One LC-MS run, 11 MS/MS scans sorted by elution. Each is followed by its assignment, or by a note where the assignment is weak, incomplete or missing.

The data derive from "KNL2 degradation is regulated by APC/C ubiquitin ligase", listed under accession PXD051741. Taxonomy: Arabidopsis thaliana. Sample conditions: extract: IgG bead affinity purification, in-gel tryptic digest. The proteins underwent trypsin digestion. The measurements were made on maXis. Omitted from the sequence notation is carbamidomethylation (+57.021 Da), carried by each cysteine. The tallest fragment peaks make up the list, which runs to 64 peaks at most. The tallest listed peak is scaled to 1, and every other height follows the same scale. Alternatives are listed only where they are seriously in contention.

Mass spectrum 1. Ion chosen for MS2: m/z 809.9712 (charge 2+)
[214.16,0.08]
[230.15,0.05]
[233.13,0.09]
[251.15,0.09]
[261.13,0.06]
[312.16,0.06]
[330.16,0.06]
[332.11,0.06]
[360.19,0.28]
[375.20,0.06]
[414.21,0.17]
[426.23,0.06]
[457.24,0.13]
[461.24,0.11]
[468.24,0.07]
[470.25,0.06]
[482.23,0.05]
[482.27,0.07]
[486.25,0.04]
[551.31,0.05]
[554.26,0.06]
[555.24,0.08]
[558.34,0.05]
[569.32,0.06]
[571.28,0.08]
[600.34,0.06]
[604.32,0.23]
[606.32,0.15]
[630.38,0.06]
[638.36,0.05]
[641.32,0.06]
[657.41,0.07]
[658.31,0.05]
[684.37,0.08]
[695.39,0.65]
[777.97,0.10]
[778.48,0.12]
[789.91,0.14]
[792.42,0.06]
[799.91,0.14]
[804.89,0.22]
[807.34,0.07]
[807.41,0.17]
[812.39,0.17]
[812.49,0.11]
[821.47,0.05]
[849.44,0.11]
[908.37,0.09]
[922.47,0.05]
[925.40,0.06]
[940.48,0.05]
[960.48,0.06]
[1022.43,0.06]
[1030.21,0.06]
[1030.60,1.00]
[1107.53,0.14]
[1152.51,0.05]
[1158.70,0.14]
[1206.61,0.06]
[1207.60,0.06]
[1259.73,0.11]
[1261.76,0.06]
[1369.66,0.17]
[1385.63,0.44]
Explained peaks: 558.34 [y5], 657.41 [y6 +V], 1030.60 [y9 +PLY], 1158.70 [y10 +K], 1259.73 [y11 +T], 630.38 [y11^2+], 261.13 [b2 +M(+15.99)I], 360.19 [b3 +V], 461.24 [b4 +T], 233.13 [a2], 777.97 [prec-CH4SO^2+]
Candidate peptides:
1. M(+15.99)IVTKPLYVALAQR (0.90)
Modified residues: oxidation on M1
Elemental formula: C74H127N19O19S
Matched intensity: 27%

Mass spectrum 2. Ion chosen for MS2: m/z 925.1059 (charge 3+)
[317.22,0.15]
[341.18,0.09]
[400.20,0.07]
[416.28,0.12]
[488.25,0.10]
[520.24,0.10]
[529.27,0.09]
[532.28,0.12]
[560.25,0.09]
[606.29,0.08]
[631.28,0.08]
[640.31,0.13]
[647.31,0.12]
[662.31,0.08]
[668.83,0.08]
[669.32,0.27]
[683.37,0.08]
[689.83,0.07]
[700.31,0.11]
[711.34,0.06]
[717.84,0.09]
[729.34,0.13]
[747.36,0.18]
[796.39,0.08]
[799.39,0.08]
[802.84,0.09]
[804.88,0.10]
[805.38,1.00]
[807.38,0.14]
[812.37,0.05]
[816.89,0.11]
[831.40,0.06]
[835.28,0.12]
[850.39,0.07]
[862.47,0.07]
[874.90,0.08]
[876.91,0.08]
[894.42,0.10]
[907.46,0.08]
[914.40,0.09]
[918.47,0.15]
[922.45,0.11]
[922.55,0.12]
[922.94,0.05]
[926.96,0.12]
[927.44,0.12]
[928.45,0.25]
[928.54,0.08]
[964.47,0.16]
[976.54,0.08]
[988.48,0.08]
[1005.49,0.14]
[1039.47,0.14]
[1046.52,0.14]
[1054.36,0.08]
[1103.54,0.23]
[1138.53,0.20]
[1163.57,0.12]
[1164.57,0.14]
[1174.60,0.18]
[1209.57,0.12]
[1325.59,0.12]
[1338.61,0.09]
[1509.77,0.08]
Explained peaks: 532.28 [y6], 647.31 [y7 +D], 805.38 [y9 +GT], 918.47 [y10 +L], 1005.49 [y11 +S], 1163.57 [y13 +SA], 662.31 [y14^2+ +C], 747.36 [y16^2+ +GL], 1039.47 [b12], 1138.53 [b13 +V], 1209.57 [b14 +A], 988.48 [y11-NH3], 1164.57 [y13 isotope]
Candidate peptides:
1. YTGGSSSGSAAIVAAGLCSASLGTDGGGSVR (0.90)
Modified residues: only the fixed ones
Elemental formula: C112H185N35O45S
Matched intensity: 32%

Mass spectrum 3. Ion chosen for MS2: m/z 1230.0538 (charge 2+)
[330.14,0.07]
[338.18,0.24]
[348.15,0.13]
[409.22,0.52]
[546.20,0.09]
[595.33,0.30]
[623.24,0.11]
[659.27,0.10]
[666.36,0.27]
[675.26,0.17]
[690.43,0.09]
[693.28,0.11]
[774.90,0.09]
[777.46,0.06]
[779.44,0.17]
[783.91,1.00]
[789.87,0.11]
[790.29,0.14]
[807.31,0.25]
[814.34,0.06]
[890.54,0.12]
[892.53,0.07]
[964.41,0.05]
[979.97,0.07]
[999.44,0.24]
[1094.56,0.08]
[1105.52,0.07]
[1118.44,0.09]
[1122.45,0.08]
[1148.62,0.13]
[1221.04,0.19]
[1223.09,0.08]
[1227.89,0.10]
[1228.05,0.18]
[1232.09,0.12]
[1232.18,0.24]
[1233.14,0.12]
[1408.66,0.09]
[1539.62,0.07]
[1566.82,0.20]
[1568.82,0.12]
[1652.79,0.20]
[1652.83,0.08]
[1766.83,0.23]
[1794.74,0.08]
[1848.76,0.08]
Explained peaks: 338.18 [y2 +YR], 409.22 [y3 +A], 595.33 [y5 +SV], 666.36 [y6 +A], 779.44 [y7 +I], 1094.56 [y10 +GEE], 1408.66 [y13 +ANE], 1652.79 [y15 +PF], 1766.83 [y16 +N], 693.28 [b6], 807.31 [b7 +N], 1122.45 [b10 +PFA], 675.26 [b6-H2O], 790.29 [b7-NH3], 1221.04 [prec-H2O^2+]
Candidate peptides:
1. ETFDEANPFANEGEEIASVAYR (0.90)
Modified residues: none
Elemental formula: C107H155N27O40
Matched intensity: 42%

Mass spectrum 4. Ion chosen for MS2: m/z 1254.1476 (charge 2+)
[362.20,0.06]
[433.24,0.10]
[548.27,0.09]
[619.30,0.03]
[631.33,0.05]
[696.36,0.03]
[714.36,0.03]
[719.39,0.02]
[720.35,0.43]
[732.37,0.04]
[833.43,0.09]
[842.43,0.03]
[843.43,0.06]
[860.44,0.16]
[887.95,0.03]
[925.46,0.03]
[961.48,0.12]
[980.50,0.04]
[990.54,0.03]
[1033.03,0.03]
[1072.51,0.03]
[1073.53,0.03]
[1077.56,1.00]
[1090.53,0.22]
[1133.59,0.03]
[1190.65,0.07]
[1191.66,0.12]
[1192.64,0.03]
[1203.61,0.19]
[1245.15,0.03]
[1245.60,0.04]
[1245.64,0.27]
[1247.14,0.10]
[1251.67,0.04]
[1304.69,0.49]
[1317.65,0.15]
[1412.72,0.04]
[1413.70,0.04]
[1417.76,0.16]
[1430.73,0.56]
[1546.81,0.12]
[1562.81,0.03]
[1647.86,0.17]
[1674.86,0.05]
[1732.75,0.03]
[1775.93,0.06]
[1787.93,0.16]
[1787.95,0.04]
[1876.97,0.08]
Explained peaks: 362.20 [y4], 433.24 [y5 +A], 548.27 [y6 +D], 619.30 [y7 +A], 720.35 [y8 +T], 833.43 [y9 +I], 980.50 [y10 +F], 1077.56 [y11 +P], 1190.65 [y12 +L], 1304.69 [y13 +N], 1417.76 [y14 +I], 1546.81 [y15 +E], 1647.86 [y16 +T], 1775.93 [y17 +Q], 1876.97 [y18 +T], 1033.03 [y20^2+ +ST], 631.33 [b6], 732.37 [b7 +T], 860.44 [b8 +Q], 961.48 [b9 +T], 1090.53 [b10 +E], 1203.61 [b11 +I], 1317.65 [b12 +N], 1430.73 [b13 +L], 1674.86 [b15 +PF], 1787.95 [b16 +I], 714.36 [b7-H2O], 842.43 [b8-H2O], 1072.51 [b10-H2O], 1412.72 [b13-H2O], 1413.70 [b13-NH3], 1245.15 [prec-H2O^2+], 1245.64 [prec-NH3^2+]
Candidate peptides:
1. IELSSTTQTEINLPFITADASGAK (0.99)
Modified residues: none
Elemental formula: C109H179N27O40
Matched intensity: 86%

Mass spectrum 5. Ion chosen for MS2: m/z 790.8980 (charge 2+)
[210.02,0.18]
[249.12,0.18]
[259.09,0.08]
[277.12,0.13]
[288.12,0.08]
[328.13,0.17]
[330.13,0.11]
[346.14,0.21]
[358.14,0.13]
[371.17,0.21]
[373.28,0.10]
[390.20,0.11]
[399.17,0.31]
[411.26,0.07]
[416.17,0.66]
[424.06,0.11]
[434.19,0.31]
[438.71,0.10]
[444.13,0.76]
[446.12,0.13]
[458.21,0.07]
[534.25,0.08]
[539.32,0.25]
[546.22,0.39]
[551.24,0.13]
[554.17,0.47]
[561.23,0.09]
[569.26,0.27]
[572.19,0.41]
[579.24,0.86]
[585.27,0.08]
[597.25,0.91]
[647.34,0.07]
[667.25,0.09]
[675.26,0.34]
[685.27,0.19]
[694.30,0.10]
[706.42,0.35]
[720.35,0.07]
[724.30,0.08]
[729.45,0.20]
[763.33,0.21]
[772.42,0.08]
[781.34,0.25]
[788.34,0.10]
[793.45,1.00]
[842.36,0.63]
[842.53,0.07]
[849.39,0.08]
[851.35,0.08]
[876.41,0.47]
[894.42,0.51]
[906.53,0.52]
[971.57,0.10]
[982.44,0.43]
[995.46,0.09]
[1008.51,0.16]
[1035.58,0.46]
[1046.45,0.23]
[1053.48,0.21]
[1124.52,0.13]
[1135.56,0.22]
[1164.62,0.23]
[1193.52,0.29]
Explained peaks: 373.28 [y3 +LIK], 706.42 [y6 +SM(+15.99)V], 793.45 [y7 +S], 906.53 [y8 +I], 1035.58 [y9 +E], 1164.62 [y10 +E], 346.14 [b3 +(-17.03)-QFS], 546.22 [b5 +AE], 675.26 [b6 +E], 788.34 [b7 +I], 729.45 [y7-CH4SO], 842.53 [y8-CH4SO], 971.57 [y9-CH4SO], 328.13 [b3-H2O], 399.17 [b4-H2O], 288.12 [int SAE], 330.13 [int AEE]
Candidate peptides:
1. (-17.03)-QFSAEEISSM(+15.99)VLIK (0.99)
Modified residues: cyclisation to pyroglutamate on the N-terminus and oxidation on M10
Elemental formula: C70H113N15O24S
Matched intensity: 29%

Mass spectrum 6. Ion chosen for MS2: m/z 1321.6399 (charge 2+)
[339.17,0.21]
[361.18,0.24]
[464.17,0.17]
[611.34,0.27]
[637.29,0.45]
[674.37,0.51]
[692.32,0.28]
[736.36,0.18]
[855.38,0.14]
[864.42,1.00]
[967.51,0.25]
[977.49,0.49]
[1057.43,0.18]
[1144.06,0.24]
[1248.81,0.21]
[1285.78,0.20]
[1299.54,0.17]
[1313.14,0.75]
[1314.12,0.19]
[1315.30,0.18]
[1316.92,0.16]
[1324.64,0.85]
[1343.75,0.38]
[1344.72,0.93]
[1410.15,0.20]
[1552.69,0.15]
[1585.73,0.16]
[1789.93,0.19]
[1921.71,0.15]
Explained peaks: 361.18 [y3 +GER], 637.29 [y5 +FE], 736.36 [y6 +V], 864.42 [y7 +Q], 977.49 [y8 +I], 1343.75 [y12], 692.32 [b6], 855.38 [b7 +Y], 1057.43 [b9 +SD], 1299.54 [b11 +NQ], 1552.69 [b14 +PGV], 339.17 [b3-H2O], 1313.14 [prec-NH3^2+]
Candidate peptides:
1. EQVFSTYSDNQPGVLIQVFEGER (0.90)
Modified residues: none
Elemental formula: C117H176N30O40
Matched intensity: 49%

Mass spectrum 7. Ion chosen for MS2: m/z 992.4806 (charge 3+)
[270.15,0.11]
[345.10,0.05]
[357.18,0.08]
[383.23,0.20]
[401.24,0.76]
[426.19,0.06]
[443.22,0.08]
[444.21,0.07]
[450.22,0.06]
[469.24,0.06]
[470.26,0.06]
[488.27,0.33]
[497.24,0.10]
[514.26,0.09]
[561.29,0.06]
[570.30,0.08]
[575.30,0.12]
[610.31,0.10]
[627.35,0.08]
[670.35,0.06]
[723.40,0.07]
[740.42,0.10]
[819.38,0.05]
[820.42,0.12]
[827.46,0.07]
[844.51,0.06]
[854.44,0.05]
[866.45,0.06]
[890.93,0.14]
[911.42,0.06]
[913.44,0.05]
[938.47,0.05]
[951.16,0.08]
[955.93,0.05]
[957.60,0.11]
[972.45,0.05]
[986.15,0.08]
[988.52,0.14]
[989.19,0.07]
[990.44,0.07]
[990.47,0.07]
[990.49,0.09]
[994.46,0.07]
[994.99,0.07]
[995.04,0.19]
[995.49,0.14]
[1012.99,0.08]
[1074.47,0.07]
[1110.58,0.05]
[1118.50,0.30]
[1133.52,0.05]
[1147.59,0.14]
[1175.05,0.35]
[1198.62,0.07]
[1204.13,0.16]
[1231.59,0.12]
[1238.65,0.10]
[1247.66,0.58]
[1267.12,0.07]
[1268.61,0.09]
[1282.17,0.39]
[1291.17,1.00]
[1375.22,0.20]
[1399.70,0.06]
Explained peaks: 1118.50 [y19^2+], 1175.05 [y20^2+ +I], 1231.59 [y21^2+ +L], 1267.12 [y22^2+ +A], 443.22 [b5], 514.26 [b6 +A], 627.35 [b7 +L], 740.42 [b8 +I], 827.46 [b9 +S], 426.19 [b5-NH3], 497.24 [b6-NH3], 610.31 [b7-NH3], 723.40 [b8-NH3]
Candidate peptides:
1. GLANSALISAVDDVLWDM(+15.99)NRPLEGDCK (0.60)

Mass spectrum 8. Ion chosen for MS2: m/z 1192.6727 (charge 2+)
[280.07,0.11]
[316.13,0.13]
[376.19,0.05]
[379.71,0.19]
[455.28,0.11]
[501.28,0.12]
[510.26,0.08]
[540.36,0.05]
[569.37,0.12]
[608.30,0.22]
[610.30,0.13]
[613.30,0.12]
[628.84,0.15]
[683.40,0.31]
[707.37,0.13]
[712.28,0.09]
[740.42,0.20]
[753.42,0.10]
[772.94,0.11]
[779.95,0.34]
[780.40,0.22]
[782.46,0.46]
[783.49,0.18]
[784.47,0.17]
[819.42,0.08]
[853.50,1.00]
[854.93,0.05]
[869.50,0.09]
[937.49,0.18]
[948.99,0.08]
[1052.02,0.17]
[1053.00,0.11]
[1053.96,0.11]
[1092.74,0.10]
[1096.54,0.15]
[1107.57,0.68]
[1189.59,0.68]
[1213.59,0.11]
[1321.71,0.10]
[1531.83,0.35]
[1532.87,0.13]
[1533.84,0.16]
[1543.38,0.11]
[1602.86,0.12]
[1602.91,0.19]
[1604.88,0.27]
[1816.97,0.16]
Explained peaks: 608.30 [y6], 707.37 [y7 +V], 1107.57 [y11], 1321.71 [y13 +TL], 1531.83 [y15 +PL], 1602.86 [y16 +A], 1816.97 [y18 +DV], 455.28 [b4], 683.40 [b6 +LD], 782.46 [b7 +V], 853.50 [b8 +A]
Candidate peptides:
1. DILLLDVAPLTLGIETVGGVM(+15.99)TK (0.90)
Modified residues: oxidation on M21
Elemental formula: C107H186N24O34S
Matched intensity: 40%

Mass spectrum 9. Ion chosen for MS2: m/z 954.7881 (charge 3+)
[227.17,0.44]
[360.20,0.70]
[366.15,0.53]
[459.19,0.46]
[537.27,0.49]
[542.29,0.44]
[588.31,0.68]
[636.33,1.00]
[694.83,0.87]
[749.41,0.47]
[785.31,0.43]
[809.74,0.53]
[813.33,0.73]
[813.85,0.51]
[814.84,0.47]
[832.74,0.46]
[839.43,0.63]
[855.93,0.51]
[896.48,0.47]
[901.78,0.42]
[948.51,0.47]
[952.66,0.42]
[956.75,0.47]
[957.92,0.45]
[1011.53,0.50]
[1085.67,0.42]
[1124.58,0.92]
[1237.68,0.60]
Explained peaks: 537.27 [y4], 636.33 [y5 +V], 749.41 [y6 +L], 896.48 [y7 +F], 1011.53 [y8 +D], 1124.58 [y9 +L], 1237.68 [y10 +L], 459.19 [b5]
Candidate peptides:
1. ATNGDTFLGGEDFDNALLDFLVNEFK (0.90)
Modified residues: none
Elemental formula: C129H188N30O44
Matched intensity: 32%

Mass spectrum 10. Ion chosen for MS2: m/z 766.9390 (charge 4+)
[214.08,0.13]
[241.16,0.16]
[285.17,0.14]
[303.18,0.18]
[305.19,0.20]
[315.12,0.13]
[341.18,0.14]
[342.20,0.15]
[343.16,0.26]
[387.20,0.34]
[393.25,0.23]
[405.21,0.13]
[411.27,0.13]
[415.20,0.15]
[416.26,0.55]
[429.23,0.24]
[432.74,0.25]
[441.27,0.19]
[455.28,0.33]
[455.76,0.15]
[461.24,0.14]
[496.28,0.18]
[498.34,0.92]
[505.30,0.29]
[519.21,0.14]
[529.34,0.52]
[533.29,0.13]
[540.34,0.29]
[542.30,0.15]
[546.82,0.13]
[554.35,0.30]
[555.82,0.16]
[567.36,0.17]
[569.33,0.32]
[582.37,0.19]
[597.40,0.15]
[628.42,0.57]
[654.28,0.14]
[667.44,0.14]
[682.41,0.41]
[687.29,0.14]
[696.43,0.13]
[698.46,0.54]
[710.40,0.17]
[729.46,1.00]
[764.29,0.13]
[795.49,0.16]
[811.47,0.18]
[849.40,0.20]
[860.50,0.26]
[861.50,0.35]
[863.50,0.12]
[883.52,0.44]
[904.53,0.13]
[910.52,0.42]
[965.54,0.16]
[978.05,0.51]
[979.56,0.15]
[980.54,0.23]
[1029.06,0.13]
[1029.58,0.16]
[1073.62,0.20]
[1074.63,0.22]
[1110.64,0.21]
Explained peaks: 303.18 [y2 +QR], 416.26 [y3 +I], 529.34 [y4 +L], 628.42 [y5 +V], 729.46 [y6 +T], 860.50 [y7 +M], 1073.62 [y10 +GGV], 978.05 [y19^2+], 343.16 [b3 +VQD], 569.33 [b5 +LL], 682.41 [b6 +L], 795.49 [b7 +L], 910.52 [b8 +D], 1110.64 [b10 +VT], 285.17 [y2-H2O], 342.20 [int DLL], 441.27 [int LLDV], 455.28 [int DLLL], 1074.63 [y10 isotope]
Candidate peptides:
1. VQDLLLLDVTPLSLGLETAGGVMTVLIQR (0.90)
Modified residues: none
Elemental formula: C137H238N34O42S
Matched intensity: 41%

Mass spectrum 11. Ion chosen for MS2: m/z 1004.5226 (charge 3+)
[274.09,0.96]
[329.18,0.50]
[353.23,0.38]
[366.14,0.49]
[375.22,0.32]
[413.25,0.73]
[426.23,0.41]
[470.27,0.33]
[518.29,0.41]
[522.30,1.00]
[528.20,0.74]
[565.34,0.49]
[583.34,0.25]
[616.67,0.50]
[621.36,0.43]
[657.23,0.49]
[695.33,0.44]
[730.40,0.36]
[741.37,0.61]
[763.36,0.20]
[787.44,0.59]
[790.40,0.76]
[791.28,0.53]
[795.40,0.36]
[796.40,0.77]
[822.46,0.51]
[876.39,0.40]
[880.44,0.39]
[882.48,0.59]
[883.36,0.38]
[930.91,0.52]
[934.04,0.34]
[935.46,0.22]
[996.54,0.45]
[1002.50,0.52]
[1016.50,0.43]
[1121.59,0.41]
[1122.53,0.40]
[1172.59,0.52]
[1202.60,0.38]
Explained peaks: 375.22 [y3 +EVK], 522.30 [y4 +F], 621.36 [y5 +V], 1121.59 [y10], 413.25 [b4], 583.34 [b6 +AV], 730.40 [b7 +F], 882.48 [y16-H2O^2+], 565.34 [b6-H2O]
Candidate peptides:
1. EGLIAVFDLGGGTFDVSVLEISNGVFEVK (0.85)
Modified residues: none
Elemental formula: C138H215N31O44
Matched intensity: 23%